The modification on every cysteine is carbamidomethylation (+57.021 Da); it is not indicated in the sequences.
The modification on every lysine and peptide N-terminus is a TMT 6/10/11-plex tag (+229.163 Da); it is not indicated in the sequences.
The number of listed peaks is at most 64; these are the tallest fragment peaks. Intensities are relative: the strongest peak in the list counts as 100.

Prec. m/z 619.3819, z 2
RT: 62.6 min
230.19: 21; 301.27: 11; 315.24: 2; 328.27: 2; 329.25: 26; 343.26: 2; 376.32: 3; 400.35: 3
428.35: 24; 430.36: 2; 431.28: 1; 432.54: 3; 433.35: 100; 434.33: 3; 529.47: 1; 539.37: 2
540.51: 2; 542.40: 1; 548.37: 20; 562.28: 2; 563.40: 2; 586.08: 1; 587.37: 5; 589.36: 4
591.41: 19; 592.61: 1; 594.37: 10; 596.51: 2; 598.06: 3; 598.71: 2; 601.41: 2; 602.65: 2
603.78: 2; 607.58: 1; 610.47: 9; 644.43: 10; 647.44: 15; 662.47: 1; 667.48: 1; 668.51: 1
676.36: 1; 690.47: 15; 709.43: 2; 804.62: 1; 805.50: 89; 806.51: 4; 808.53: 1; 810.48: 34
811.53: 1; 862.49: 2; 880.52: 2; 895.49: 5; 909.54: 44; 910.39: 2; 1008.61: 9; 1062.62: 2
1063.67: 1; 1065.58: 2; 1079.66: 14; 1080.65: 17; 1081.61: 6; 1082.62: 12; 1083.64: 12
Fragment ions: 376.32 [y1]; 433.35 [y2]; 548.37 [y3]; 647.44 [y4]; 810.48 [y5]; 909.54 [y6]; 329.25 [b1]; 428.35 [b2]; 591.41 [b3]; 690.47 [b4]; 805.50 [b5]; 862.49 [b6]; 301.27 [a1]; 400.35 [a2]; 563.40 [a3]; 610.47 [precursor-H2O++]; 434.33 [y2 isotope]; 592.61 [b3 isotope]; 806.51 [b5 isotope]; 811.53 [y5 isotope]; 910.39 [y6 isotope]
Peptide matches:
1) VVYVDGK, 0.99
Elemental formula: C52[13C]8H98N10[15N]2O15
Error: +0.7 ppm
Explained intensity: 71%
From protein: Fas apoptotic inhibitory molecule 1 (FAIM, Q9NVQ4)
Protein positions: 31-37
Taxon: Homo sapiens
Measured neutral mass: 1236.749 Da
Order taken from the database: none

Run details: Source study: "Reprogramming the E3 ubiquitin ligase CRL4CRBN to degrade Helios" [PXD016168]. Species: Homo sapiens. Sample details: run type: fraction series; strain: Jurkat; material: cells; health: T-cell acute lymphoblastic leukemia cell line; time: 4 hours; tmt channels: vehicle (DMSO) x3, ALV1 1 µM, ALV2 1 µM; fraction: 7. The peptides come from proteins digested with trypsin. Instrument used: Orbitrap Fusion Lumos. Fragmentation used: CID. Fragment m/z values are accurate only to about 0.5.